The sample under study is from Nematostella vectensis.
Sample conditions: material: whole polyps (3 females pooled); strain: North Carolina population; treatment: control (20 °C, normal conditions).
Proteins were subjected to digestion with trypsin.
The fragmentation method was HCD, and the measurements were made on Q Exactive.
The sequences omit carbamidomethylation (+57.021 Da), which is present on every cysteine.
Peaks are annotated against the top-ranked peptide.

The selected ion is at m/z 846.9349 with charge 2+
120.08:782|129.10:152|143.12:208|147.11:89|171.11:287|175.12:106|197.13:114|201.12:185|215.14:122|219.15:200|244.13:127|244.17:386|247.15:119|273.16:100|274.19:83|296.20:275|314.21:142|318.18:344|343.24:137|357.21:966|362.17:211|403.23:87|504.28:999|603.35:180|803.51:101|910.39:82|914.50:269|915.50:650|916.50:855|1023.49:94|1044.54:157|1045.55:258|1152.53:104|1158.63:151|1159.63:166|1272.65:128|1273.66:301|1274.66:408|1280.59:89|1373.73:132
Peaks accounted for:
b(3)-H2O 296.20
y(1)-H2O 129.10
b(3) 314.21
b(2) 215.14
b(2)-H2O 197.13
y(9) 1152.53
y(8) 1023.49
y(1) 147.11
y(10) 1280.59
Best hit: LTVVQELCDM(+15.99)DLLK (prob. 0.90)
PTMs: oxidation on M10 | Elemental formula: C72H125N17O25S2 | Mass error: +4.6 ppm | Intensity explained: 11% | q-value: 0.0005 | Protein match: Vitellogenin (NEMVEDRAFT_v1g205229, A7S177) | Location: 492-505 | Specificity: one end was not made by the enzyme